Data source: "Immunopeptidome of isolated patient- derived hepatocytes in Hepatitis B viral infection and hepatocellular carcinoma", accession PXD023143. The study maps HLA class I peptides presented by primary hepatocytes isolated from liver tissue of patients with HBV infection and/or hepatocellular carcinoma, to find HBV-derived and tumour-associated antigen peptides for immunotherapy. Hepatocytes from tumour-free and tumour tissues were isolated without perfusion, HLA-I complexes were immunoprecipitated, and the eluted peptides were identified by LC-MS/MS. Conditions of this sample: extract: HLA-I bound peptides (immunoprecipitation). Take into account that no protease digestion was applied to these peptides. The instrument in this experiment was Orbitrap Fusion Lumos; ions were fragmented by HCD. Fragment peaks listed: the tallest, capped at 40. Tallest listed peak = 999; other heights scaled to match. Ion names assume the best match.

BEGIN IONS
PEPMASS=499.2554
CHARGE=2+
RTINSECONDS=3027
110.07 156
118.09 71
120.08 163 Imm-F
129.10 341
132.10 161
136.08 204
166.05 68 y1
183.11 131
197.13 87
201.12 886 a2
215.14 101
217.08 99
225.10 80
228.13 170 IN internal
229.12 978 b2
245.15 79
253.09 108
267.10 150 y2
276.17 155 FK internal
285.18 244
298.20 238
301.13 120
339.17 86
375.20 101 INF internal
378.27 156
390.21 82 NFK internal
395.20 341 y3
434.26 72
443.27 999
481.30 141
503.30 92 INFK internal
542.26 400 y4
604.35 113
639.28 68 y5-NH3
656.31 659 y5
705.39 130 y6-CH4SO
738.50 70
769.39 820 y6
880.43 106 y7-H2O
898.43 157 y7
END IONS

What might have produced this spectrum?
VEINFKTM(+15.99)
P(correct): 99%